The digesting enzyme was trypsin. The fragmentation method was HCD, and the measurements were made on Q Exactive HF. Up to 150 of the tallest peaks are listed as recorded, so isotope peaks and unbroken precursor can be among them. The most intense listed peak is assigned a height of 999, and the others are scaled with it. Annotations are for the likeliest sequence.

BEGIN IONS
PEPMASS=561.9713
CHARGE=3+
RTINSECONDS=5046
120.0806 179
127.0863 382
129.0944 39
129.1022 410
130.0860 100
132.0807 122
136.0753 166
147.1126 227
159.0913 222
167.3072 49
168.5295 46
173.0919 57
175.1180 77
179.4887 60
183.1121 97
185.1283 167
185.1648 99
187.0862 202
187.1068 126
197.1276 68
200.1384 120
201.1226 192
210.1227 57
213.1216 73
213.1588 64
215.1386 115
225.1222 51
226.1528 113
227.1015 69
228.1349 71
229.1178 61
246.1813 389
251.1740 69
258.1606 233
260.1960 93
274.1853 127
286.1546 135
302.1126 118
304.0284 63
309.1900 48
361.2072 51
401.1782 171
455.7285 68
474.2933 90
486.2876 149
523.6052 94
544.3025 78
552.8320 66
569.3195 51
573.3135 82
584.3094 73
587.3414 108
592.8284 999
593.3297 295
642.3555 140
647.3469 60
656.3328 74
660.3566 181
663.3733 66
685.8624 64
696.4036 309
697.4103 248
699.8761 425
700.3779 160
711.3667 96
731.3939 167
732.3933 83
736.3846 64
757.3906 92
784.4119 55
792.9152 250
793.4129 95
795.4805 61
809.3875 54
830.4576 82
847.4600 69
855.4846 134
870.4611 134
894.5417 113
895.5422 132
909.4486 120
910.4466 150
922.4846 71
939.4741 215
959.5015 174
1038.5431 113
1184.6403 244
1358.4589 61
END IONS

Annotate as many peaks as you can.
147.1126 (y1), 246.1813 (y2), 361.2072 (y3), 474.2933 (y4), 830.4576 (y7), 959.5015 (y8), 544.3025 (y9++), 1184.6403 (y10), 592.8284 (y10++), 699.8761 (y12++), 792.9152 (y13++), 286.1546 (b2), 401.1782 (b3), 129.1022 (y1-H2O), 130.0860 (y1-NH3), 584.3094 (y10-NH3++), 258.1606 (a2), 711.3667 (PKEENI internal), 159.0913 (immonium W), 593.3297 (y10++ iso1), 700.3779 (y12++ iso1), 793.4129 (y13++ iso1)

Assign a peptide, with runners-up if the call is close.
VWDVPKEENILDVK
Est. probability: 99%

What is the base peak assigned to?
The ion y10++ accounts for m/z 592.8284: the last 10 residues (PKEENILDVK), charge 2+.